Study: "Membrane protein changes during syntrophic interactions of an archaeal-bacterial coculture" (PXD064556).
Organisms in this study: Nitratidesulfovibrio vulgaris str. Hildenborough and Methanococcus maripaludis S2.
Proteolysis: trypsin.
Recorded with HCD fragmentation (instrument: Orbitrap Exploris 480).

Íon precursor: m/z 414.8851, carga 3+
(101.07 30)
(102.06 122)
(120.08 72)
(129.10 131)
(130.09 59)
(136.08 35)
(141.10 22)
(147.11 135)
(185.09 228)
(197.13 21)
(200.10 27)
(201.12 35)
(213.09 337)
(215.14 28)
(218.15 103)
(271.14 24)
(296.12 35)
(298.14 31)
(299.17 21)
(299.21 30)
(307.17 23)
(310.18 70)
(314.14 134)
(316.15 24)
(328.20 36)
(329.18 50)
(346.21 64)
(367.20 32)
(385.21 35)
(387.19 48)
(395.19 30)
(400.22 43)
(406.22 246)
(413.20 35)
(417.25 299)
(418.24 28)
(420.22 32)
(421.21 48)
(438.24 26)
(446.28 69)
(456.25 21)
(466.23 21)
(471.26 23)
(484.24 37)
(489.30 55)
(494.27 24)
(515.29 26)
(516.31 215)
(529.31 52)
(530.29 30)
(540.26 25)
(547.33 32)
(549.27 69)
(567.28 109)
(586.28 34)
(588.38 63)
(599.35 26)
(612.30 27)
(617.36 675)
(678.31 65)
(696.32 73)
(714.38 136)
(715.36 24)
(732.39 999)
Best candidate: KLGFTEEQYK
Est. probability: 99%
Alternative assignments: none
Precursor error: +3.4 ppm
Matched intensity: 23%
Cleavages seen: 7 of 9
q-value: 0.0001
Precursor neutral mass: 1241.633 Da
Annotated peaks:
(101.07 30) <imm. Q>
(102.06 122) <imm. E>
(120.08 72) <imm. F>
(129.10 131) <y1-H2O>
(130.09 59) <y1-NH3>
(136.08 35) <imm. Y>
(141.10 22) <b3-H2O^2+>
(147.11 135) <y1>
(185.09 228) <none>
(197.13 21) <none>
(200.10 27) <none>
(201.12 35) <none>
(213.09 337) <none>
(215.14 28) <none>
(218.15 103) <none>
(271.14 24) <none>
(296.12 35) <none>
(298.14 31) <none>
(299.17 21) <none>
(299.21 30) <b3>
(307.17 23) <none>
(310.18 70) <y2>
(314.14 134) <none>
(316.15 24) <none>
(328.20 36) <none>
(329.18 50) <none>
(346.21 64) <none>
(367.20 32) <none>
(385.21 35) <none>
(387.19 48) <none>
(395.19 30) <none>
(400.22 43) <none>
(406.22 246) <none>
(413.20 35) <none>
(417.25 299) <none>
(418.24 28) <none>
(420.22 32) <y3-H2O>
(421.21 48) <y3-NH3>
(438.24 26) <y3>
(446.28 69) <b4>
(456.25 21) <none>
(466.23 21) <none>
(471.26 23) <none>
(484.24 37) <none>
(489.30 55) <none>
(494.27 24) <none>
(515.29 26) <none>
(516.31 215) <none>
(529.31 52) <b5-H2O>
(530.29 30) <none>
(540.26 25) <b9-NH3^2+>
(547.33 32) <b5>
(549.27 69) <y4-H2O>
(567.28 109) <y4>
(586.28 34) <none>
(588.38 63) <none>
(599.35 26) <none>
(612.30 27) <none>
(617.36 675) <none>
(678.31 65) <y5-H2O>
(696.32 73) <y5>
(714.38 136) <none>
(715.36 24) <none>
(732.39 999) <none>